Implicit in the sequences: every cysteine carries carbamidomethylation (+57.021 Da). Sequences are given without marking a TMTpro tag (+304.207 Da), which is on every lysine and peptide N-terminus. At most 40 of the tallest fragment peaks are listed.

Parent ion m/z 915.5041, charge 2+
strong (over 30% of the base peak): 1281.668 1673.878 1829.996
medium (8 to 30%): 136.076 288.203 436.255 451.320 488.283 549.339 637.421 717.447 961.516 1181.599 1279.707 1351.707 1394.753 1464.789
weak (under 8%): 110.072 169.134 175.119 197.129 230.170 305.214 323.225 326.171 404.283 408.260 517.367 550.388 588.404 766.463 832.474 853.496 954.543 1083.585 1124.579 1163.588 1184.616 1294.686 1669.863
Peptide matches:
* MLPPEIELDAELR	0.99
PTMs: only the fixed ones
Theoretical neutral mass: 1828.9929 Da
Explained intensity: 47%
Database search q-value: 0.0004
Protein: Titin (TTN, A0A9F5I8Y1)
Location: 21149-21161
Measured neutral mass: 1828.994 Da
Fragment annotation: 1829.996 is precursor+, 1281.668 is y11+, 549.339 is b2+, 436.255 is b1+, 488.283 is y4+, 1394.753 is y12+, 288.203 is y2+, 305.214 is whole tag, 175.119 is y1+, 1184.616 is y10+, 408.260 is a1+

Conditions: Organism: Python bivittatus. Experimental condition: material: heart ventricle tissue; mixed: pooled feeding timepoints (TMT multiplex). Proteolytic enzyme: trypsin. Acquisition was done on Q Exactive HF-X. Fragment peaks have been charge-reduced to 1+ wherever their charge could be determined.